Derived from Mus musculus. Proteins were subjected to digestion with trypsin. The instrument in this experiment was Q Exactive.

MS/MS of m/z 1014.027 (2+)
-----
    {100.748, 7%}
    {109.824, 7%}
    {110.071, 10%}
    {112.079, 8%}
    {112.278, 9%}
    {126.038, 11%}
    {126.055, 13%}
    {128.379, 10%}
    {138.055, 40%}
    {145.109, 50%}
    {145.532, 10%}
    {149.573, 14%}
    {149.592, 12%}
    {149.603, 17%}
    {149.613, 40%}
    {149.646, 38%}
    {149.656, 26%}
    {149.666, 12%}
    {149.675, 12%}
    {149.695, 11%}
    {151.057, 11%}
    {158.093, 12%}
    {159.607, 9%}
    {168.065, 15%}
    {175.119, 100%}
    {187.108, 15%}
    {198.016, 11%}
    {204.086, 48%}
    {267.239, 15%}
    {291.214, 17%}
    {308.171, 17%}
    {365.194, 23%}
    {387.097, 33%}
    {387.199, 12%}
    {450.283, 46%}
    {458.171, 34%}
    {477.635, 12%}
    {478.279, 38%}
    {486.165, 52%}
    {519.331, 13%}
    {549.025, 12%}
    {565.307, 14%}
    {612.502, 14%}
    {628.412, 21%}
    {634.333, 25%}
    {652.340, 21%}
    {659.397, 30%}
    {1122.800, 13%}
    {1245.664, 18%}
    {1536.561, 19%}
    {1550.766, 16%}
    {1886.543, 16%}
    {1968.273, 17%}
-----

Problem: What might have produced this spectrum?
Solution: [+144.1021]-YGISSMIQSQEK[+144.1021]PDR
Certainty: very strong
Competing matches: none close

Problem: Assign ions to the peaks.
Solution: tag ion (145.109) | y1-NH3 (158.093) | y1 (175.119) | b1 (308.171) | b2 (365.194) | y3 (387.199) | a3 (450.283) | b3 (478.279) | b4 (565.307) | b5-H2O (634.333) | b5 (652.340) | y4 (659.397)

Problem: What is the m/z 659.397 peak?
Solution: The m/z 659.397 peak is y4, meaning the last 4 residues (KPDR), charge 1+.